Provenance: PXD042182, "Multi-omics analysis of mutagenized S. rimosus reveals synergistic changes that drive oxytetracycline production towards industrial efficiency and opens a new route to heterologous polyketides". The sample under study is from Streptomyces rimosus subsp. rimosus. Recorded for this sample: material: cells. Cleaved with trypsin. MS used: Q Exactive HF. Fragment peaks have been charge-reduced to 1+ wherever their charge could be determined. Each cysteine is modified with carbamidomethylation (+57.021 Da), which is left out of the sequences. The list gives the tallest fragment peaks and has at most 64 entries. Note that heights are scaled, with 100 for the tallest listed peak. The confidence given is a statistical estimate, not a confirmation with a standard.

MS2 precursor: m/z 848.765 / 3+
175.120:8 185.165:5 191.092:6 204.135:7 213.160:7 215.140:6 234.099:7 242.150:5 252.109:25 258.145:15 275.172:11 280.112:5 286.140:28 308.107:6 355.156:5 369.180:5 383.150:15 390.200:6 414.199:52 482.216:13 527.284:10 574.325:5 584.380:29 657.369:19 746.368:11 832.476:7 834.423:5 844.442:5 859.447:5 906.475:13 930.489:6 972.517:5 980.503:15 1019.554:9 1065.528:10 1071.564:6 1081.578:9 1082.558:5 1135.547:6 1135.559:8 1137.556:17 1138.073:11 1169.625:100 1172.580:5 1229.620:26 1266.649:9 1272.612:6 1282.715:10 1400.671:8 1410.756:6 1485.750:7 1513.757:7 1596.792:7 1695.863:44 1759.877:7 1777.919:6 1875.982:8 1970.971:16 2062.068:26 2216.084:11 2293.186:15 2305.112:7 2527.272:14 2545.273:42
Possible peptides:
1. GGHMVWVRPDHAGLTALGDLADAGK (prob. 99%)
Modifications: none; Chemical formula: C111H174N34O33S; Monoisotopic mass: 2543.2703 Da; From protein: Zinc-type alcohol dehydrogenase-like protein (SRIMR7_07040, A0ABY3YWW4); Protein positions: 248-272; Order taken from the database: G1-H3, W6-V7, R8-D10, A12-G13, G18-D19, L20-A21, G24-K25
Peak labels: 204.135 y(2) +GK, 275.172 y(3) +A, 390.200 y(4) +D, 574.325 y(6) +LA, 746.368 y(8) +GD, 859.447 y(9) +L, 930.489 y(10) +A, 1777.919 y(18), 1081.578 y(21)^2 +VWV, 2293.186 y(22) +M, 252.109 b(3) +GGH, 383.150 b(4) +M, 482.216 b(5) +V, 1135.547 b(10), 1272.612 b(11) +H, 1400.671 b(13) +AG, 1513.757 b(14) +L, 1970.971 b(19), 1135.559 b(22)^2 +LAD, 258.145 y(3)-NH3, 1138.073 y(22)-H2O^2, 234.099 b(3)-H2O, 1596.792 b(15)-H2O, 834.423 b(16)-H2O^2, 355.156 a(4), 1485.750 a(14), 242.150 int. AGL, 286.140 int. LGD